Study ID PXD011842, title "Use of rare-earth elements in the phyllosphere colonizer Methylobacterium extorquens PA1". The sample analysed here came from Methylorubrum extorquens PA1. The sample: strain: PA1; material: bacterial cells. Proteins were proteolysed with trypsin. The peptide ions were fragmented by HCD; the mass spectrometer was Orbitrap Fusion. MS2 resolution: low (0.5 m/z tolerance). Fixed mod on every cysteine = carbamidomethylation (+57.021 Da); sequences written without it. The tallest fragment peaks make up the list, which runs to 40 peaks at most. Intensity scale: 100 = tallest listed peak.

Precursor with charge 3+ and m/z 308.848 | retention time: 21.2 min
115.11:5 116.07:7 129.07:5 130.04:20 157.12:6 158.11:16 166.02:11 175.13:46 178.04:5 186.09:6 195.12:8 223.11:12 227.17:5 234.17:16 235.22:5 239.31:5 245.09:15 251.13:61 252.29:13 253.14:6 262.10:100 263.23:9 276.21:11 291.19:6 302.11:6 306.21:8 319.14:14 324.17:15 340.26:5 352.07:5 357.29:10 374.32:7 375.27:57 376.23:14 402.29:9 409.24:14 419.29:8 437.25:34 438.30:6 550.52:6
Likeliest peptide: LHGEILSR
Assignment confidence: 0.99
Modified residues: none
Chemical formula: C40H69N13O12
Theoretical neutral mass: 923.5189 Da
Backbone bonds with an ion: 5 of 7
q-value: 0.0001
From protein: Formate dehydrogenase subunit gamma (fdh2C, Q84FW3)
Order not fixed by the main ion series: L1-H2, G3-E4
Fragment assignments: y1-H2O = 157.12, y1-NH3 = 158.11, y1 = 175.13, a2 = 223.11, y2-NH3 or y4^2 = 245.09, b2 = 251.13, y2 = 262.10, y3-H2O = 357.29, y3 = 375.27, y3 13C = 376.23, b4 = 437.25, b4 13C = 438.30